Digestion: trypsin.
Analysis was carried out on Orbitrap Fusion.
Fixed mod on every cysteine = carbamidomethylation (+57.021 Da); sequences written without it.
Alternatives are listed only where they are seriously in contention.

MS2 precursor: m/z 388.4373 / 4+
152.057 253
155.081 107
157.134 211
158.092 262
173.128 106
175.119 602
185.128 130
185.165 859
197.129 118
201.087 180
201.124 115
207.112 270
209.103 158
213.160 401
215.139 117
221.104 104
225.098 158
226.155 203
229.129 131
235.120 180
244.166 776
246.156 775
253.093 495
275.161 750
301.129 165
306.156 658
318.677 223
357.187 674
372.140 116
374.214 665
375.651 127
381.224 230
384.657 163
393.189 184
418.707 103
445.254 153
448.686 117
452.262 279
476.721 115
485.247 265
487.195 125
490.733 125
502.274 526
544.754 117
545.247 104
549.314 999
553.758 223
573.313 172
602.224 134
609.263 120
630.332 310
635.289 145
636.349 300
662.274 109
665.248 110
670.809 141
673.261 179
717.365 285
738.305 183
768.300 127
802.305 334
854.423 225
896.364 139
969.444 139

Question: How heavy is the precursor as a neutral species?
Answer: The neutral mass is 1549.720 Da, from (m/z − 1.00728) × 4.

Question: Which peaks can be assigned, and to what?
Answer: 244.166 [y2+ +PK]; 381.224 [y3+ +H]; 452.262 [y4+ +A]; 549.314 [y5+ +P]; 275.161 [y5++]; 636.349 [y6+ +S]; 318.677 [y6++]; 602.224 [b5+]; 673.261 [b6+ +A]; 802.305 [b7+ +E]; 226.155 [y2-H2O+]; 609.263 [b6-CH4SO+]; 738.305 [b7-CH4SO+]; 306.156 [int(PAH)]; 393.189 [int(SPAH)]

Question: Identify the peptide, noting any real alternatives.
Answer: M[+15.9949]THSEAELSPAHPK - confident, 99%
Looks chimeric with: VLAYHDHSGAGAQAR [z=4] - 175.119 [y1+]; 213.160 [b2+]; 246.156 [y2+]; 374.214 [y3+]; 445.254 [y4+]; 502.274 [y5+]; 573.313 [y6+]; 630.332 [y7+]; 717.365 [y8+]; 854.423 [y9+]; 969.444 [y10+]